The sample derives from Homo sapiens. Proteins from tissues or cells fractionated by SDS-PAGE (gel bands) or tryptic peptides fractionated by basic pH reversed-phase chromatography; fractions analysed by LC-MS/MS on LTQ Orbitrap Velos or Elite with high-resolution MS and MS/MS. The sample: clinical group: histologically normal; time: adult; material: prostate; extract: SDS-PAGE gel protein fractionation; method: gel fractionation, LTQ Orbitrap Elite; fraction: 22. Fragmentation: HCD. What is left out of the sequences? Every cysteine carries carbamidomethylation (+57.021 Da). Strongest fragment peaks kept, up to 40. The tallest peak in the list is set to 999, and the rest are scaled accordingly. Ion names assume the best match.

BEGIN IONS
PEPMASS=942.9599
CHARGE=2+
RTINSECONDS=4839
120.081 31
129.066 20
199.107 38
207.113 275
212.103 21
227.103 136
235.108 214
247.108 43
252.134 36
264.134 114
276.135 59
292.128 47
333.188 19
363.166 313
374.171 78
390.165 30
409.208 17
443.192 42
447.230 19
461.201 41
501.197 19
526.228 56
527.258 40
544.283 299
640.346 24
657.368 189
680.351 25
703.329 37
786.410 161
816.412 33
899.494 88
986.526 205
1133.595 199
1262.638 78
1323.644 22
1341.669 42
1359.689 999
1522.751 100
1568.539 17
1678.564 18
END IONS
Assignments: 120.081 -> Imm-F, 199.107 -> PE-CO internal, 207.113 -> a2, 212.103 -> PN internal, 227.103 -> PE internal, 235.108 -> b2, 264.134 -> QY-CO internal, 276.135 -> FQ internal, 292.128 -> QY internal, 333.188 -> y3, 363.166 -> b3, 374.171 -> PEF internal, 390.165 -> YPE internal, 447.230 -> y4, 461.201 -> PEFS internal, 526.228 -> b4, 527.258 -> y5-NH3, 544.283 -> y5, 640.346 -> y6-NH3, 657.368 -> y6, 680.351 -> y12++, 703.329 -> PEFSIE internal, 786.410 -> y7, 899.494 -> y8, 986.526 -> y9, 1133.595 -> y10, 1262.638 -> y11, 1341.669 -> y12-H2O, 1359.689 -> y12, 1522.751 -> y13
Best hit: SFQYPEFSIELPNTGR
Posterior probability: 99%
Next best: none close
Modifications: none; Share of listed intensity explained: 94%; Cleavages seen: 12 of 15; Protein: Protein-glutamine gamma-glutamyltransferase 4 (TGM4, P49221); Protein positions: 583-598; Protein's organism: Homo sapiens; Precursor neutral mass: 1883.905 Da